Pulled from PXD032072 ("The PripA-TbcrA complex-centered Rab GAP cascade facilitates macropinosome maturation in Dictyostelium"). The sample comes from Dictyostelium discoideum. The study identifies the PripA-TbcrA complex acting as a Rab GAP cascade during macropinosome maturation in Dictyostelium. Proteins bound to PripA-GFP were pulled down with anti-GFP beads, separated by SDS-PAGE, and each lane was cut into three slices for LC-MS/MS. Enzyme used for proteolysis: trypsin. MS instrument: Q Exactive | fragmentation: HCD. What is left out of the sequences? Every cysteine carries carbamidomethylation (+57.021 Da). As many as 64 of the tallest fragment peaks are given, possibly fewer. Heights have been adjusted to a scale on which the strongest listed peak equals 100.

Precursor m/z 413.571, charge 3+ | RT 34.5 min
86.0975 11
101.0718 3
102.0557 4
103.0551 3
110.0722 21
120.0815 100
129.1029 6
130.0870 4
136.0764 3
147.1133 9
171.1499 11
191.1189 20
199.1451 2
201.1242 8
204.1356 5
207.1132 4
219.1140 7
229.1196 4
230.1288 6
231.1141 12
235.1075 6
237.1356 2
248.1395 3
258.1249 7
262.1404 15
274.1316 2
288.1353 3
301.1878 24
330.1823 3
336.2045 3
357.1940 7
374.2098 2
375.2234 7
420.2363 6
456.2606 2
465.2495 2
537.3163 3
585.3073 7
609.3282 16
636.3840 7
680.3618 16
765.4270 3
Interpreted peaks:
147.1133 y1
204.1356 y2
301.1878 y3
537.3163 y5
636.3840 y6
765.4270 y7
129.1029 y1-H2O
130.0870 y1-NH3
420.2363 y4-H2O
374.2098 y7-H2O^2
258.1249 b2-H2O
357.1940 b3-H2O
456.2606 b4-H2O
585.3073 b5-H2O
101.0718 a1
248.1395 a2
171.1499 int(VV-CO)
199.1451 int(VV)
201.1242 int(VE-CO)
229.1196 int(VE)
237.1356 int(VH)
336.2045 int(VVH)
465.2495 int(EVVH)
102.0557 Imm-E
110.0722 Imm-H
120.0815 Imm-F
Candidate sequences:
1. QFVVEVVHPGK - secure, 99%
Mods: none | Formula: C58H91N15O15 | Calculated mass: 1237.6819 Da | Explained intensity: 66% | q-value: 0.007 | Protein: Small ribosomal subunit protein eS24 (rps24, Q75K27) | Position in protein: 23-33 | Measured neutral mass: 1237.691 Da | Residues whose order the peaks leave open: Q1-V4, V7-H8